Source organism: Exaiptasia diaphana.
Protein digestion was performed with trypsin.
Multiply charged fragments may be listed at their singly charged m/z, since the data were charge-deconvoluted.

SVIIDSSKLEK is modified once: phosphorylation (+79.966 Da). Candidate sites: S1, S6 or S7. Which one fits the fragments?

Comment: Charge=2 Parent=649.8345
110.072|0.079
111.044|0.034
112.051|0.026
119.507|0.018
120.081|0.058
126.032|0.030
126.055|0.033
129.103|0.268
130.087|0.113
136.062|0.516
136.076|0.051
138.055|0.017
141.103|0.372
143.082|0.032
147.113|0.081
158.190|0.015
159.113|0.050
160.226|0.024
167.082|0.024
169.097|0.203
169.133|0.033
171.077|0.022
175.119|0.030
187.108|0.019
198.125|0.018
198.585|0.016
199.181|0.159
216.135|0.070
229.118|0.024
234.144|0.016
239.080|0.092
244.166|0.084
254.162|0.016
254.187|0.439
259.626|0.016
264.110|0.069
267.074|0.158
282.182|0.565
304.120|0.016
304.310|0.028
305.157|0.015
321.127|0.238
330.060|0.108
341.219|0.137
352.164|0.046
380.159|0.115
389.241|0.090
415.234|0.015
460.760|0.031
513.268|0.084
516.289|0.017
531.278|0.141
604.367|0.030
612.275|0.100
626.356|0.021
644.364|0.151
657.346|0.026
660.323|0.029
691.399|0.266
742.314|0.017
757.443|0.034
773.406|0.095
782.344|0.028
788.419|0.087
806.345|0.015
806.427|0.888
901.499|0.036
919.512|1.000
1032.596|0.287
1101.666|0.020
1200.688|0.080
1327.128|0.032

The fragment evidence, y7 at 806.427, y8 at 919.512 and y9 at 1032.596, agrees with S1 but not with S6. y7 at 806.427, y8 at 919.512 and y9 at 1032.596: consistent with S1, not with S7. The answer is S1, corresponding to S[Phospho]VIIDSSKLEK.

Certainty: very high, 99%
Assignments: 147.113: y1 | 389.241: y3 | 604.367: y5 | 691.399: y6 | 806.427: y7 | 919.512: y8 | 1032.596: y9 | 267.074: b2 | 380.159: b3 | 129.103: y1-H2O | 130.087: y1-NH3 | 788.419: y7-H2O | 901.499: y8-H2O | 169.097: b2-H3PO4 | 282.182: b3-H3PO4 | 239.080: a2 | 352.164: a3 | 198.125: int. SK-H2O | 216.135: int. SK | 229.118: int. ID